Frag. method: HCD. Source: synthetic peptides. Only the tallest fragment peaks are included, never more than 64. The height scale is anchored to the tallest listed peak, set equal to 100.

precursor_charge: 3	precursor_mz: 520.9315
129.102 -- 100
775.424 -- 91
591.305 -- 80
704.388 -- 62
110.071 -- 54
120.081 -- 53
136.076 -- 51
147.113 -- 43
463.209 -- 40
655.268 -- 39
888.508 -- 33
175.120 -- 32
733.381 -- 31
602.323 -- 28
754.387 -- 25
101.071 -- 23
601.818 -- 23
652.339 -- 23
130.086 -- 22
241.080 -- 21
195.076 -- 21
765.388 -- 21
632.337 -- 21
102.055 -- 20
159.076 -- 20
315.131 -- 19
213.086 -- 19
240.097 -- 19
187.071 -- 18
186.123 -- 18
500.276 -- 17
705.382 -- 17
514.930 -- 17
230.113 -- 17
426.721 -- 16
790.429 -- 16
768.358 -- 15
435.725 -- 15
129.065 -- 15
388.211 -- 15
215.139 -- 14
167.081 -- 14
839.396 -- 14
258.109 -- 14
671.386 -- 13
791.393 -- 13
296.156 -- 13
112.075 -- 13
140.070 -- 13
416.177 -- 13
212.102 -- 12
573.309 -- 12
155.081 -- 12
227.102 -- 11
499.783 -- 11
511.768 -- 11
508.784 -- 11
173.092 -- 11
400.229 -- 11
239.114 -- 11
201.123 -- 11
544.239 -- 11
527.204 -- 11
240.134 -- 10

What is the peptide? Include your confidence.
QETGEQIAIKQC[Carbamidomethyl]R
Confidence: near certain

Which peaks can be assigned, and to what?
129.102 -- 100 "unknown"
775.424 -- 91 "y6"
591.305 -- 80 "y4"
704.388 -- 62 "y5"
110.071 -- 54 "unknown"
120.081 -- 53 "unknown"
136.076 -- 51 "unknown"
147.113 -- 43 "unknown"
463.209 -- 40 "y3"
655.268 -- 39 "b6-H2O"
888.508 -- 33 "y7"
175.120 -- 32 "y1"
733.381 -- 31 "unknown"
602.323 -- 28 "y10^2+ 13C"
754.387 -- 25 "unknown"
101.071 -- 23 "a1"
601.818 -- 23 "y10^2+"
652.339 -- 23 "y11^2+"
130.086 -- 22 "unknown"
241.080 -- 21 "b2-NH3"
195.076 -- 21 "unknown"
765.388 -- 21 "unknown"
632.337 -- 21 "unknown"
102.055 -- 20 "immonium E"
159.076 -- 20 "internal TG"
315.131 -- 19 "internal GEQ"
213.086 -- 19 "unknown"
240.097 -- 19 "b2-H2O"
187.071 -- 18 "internal GE"
186.123 -- 18 "unknown"
500.276 -- 17 "y8-NH3^2+"
705.382 -- 17 "unknown"
514.930 -- 17 "precursor-H2O^3+"
230.113 -- 17 "a2"
426.721 -- 16 "unknown"
790.429 -- 16 "unknown"
768.358 -- 15 "b7-H2O"
435.725 -- 15 "unknown"
129.065 -- 15 "unknown"
388.211 -- 15 "y6^2+"
215.139 -- 14 "unknown"
167.081 -- 14 "unknown"
839.396 -- 14 "b8-H2O"
258.109 -- 14 "b2"
671.386 -- 13 "unknown"
791.393 -- 13 "unknown"
296.156 -- 13 "y4^2+"
112.075 -- 13 "unknown"
140.070 -- 13 "unknown"
416.177 -- 13 "b4"
212.102 -- 12 "unknown"
573.309 -- 12 "y9^2+"
155.081 -- 12 "unknown"
227.102 -- 11 "unknown"
499.783 -- 11 "unknown"
511.768 -- 11 "unknown"
508.784 -- 11 "y8^2+"
173.092 -- 11 "unknown"
400.229 -- 11 "unknown"
239.114 -- 11 "unknown"
201.123 -- 11 "unknown"
544.239 -- 11 "unknown"
527.204 -- 11 "b5-H2O"
240.134 -- 10 "unknown"

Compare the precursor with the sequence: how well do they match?
The theoretical m/z is 520.9315, which gives an error of +0.1 ppm.

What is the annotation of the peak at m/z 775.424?
mz=775.424; ion=y6; description=the last 6 residues (AIKQCR), charge 1+

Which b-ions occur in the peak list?
b2 and b4.

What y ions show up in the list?
y1, y3, y4, y5, y6, y7, y8, y9, y10 and y11.